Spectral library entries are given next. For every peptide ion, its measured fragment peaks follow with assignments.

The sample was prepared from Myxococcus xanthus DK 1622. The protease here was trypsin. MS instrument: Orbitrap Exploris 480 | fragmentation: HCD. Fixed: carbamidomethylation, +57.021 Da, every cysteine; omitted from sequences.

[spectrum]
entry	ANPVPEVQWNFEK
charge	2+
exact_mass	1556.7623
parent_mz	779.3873
(255.145,72) [a3];(256.091,39);(258.144,28) [y2-H2O];(261.158,61);(272.170,50);(274.101,28);(283.141,254) [b3];(294.184,84)
(310.149,31);(311.173,29) [int NPV];(326.170,32) [int VPE];(354.215,137) [a4];(355.160,29);(356.157,31);(365.179,29) [b4-NH3];(367.234,85)
(382.211,100) [b4];(385.255,31);(386.256,33);(389.215,51);(448.255,32);(454.227,28) [int PEVQ];(462.274,93);(537.259,47) [y4]
(577.257,48);(581.277,84);(582.290,86);(588.789,324) [y9++];(595.307,40);(620.378,102);(648.365,43);(656.845,72)
(666.338,28);(675.853,29);(686.029,40);(686.364,78);(686.706,98);(686.842,41) [y11++];(687.021,52);(692.364,29)
(695.392,67);(707.379,78) [b7];(715.375,203);(719.398,57);(722.364,48);(723.341,57) [y5];(740.320,123);(741.314,53)
(759.368,35);(760.367,46);(761.363,57);(762.349,33);(770.880,33) [parent-NH3++];(788.922,32);(818.452,50);(818.924,29)
(823.940,46);(824.436,52);(829.398,57);(830.416,114);(832.421,118);(839.393,80);(851.404,66) [y6];(880.487,83)
(889.450,43);(910.429,216);(911.419,52);(917.499,62);(924.952,61);(938.003,99);(938.990,48);(943.480,58)
(944.483,68);(950.464,70) [y7];(973.522,167);(974.023,234);(981.021,68);(981.508,146);(1028.537,41);(1029.025,59)
(1030.495,31);(1037.559,172);(1038.047,164);(1079.509,36) [y8];(1113.582,36);(1114.578,38);(1115.586,62);(1159.546,28) [y9-NH3]
(1161.537,78);(1163.567,195);(1164.587,112);(1176.570,1000) [y9];(1200.611,39);(1201.653,80);(1202.627,122);(1203.606,33)
(1330.679,40);(1372.680,76) [y11];(1421.657,53);(1422.740,28)
Chance of being right: 99%

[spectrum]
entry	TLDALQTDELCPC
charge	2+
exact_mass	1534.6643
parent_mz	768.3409
(257.125,127);(267.150,37);(276.062,15);(276.071,15);(276.101,1000) [y2];(278.099,24);(282.145,19);(295.144,86)
(311.173,23);(330.167,47) [b3];(345.154,15);(356.194,21);(359.171,53);(366.185,18);(376.199,57);(383.192,16) [b4-H2O]
(387.165,15);(394.211,56);(401.203,45) [b4];(404.194,144);(406.178,21);(418.124,18) [y3-H2O];(423.205,26);(436.132,88) [y3]
(440.231,38);(457.159,28);(458.241,48);(459.213,18);(465.251,23);(474.187,25) [int QTDE];(484.236,15);(496.278,32) [b5-H2O]
(503.265,18);(505.248,15);(506.241,97);(510.255,23);(513.277,20);(514.286,35) [b5];(522.273,27);(523.263,81)
(534.238,68);(539.297,35);(544.313,15);(551.261,177);(570.245,21);(576.296,18);(579.287,16);(581.268,15)
(587.271,15);(605.309,79);(607.654,15);(622.337,56);(624.339,18) [b6-H2O];(625.321,16) [b6-NH3];(626.310,14);(628.350,29)
(632.320,20);(633.301,62);(642.346,26) [b6];(650.331,147);(656.324,15);(656.836,18);(680.330,38);(682.326,19)
(700.358,28);(715.392,20);(716.017,14);(716.304,15);(720.401,21);(725.382,21) [b7-H2O];(728.372,14);(743.390,17) [b7]
(751.389,30);(759.868,24);(779.400,33);(786.445,19);(805.371,23);(806.388,20);(807.376,24);(812.432,21)
(850.436,37);(858.436,22);(903.456,16);(911.474,33);(921.470,28);(925.455,15);(943.473,20);(952.460,20)
(969.467,32) [b9-H2O];(970.453,18);(987.471,36) [b9];(992.489,23);(1008.479,24);(1033.519,18);(1082.548,31) [b10-H2O];(1100.559,27) [b10]
(1130.572,18);(1243.561,17) [b11-NH3];(1255.710,26);(1260.616,19)
Chance of being right: 99%

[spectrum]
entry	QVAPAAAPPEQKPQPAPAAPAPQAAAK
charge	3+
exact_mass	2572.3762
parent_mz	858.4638
(254.150,20);(281.161,141) [b3-H2O];(282.140,47);(283.177,44);(289.188,16) [y3];(297.157,14) [int QPA];(299.171,252) [b3];(311.171,196) [int APAA]
(325.189,14);(331.234,28);(354.216,29) [int QKP];(360.226,12) [y4];(368.193,17) [int APQA];(370.210,16);(379.197,46) [b4-NH3];(382.208,73)
(396.226,12) [b4];(408.224,31) [int PAAAP];(414.198,15);(422.238,17);(439.227,34) [int PQAAA];(445.321,17);(449.251,14) [b5-H2O];(450.235,107) [b5-NH3]
(452.218,17) [int PPEQ];(467.264,20) [b5];(487.263,22);(496.781,55) [y11++];(510.268,30);(521.272,118) [b6-NH3];(528.286,13);(538.299,66) [b6]
(580.308,99) [int PPEQK];(580.826,18) [y13++];(581.321,66);(585.334,71) [y6];(591.325,47) [b7-H2O];(592.316,44) [b7-NH3];(598.320,18);(599.322,43)
(607.318,22);(609.336,126) [b7];(613.342,15);(629.401,12);(630.403,31);(633.335,13);(642.345,21);(651.351,22)
(655.690,109);(693.379,38) [y15++];(712.404,40);(753.424,112) [y8];(757.423,19) [y16++];(759.078,96) [y24+++];(762.384,25);(782.759,53) [y25+++]
(805.418,42);(807.894,16);(821.959,20);(824.465,40) [y9];(840.481,14);(841.458,21);(843.443,14);(846.447,13)
(849.417,14);(852.466,146) [parent-H2O+++];(874.466,20);(876.459,14);(890.476,27);(909.974,27);(934.506,66) [y19++];(973.509,60)
(974.037,16) [y20-H2O++];(974.522,65) [y20-NH3++];(982.834,16);(983.031,1000) [y20++];(992.553,159) [y11];(1018.550,178) [y21++];(1044.549,16);(1054.076,74) [y22++]
(1055.547,26);(1089.596,43) [y23++];(1090.580,25);(1115.585,20);(1130.109,13);(1138.116,449) [y24++];(1142.611,13);(1160.643,99) [y13]
(1173.636,104) [y25++];(1212.633,35);(1213.652,13);(1283.682,33);(1354.716,12);(1380.734,21);(1385.753,118) [y15];(1387.737,30)
(1522.805,16);(1523.814,17);(1868.004,13) [y19];(1966.072,13)
Chance of being right: 99%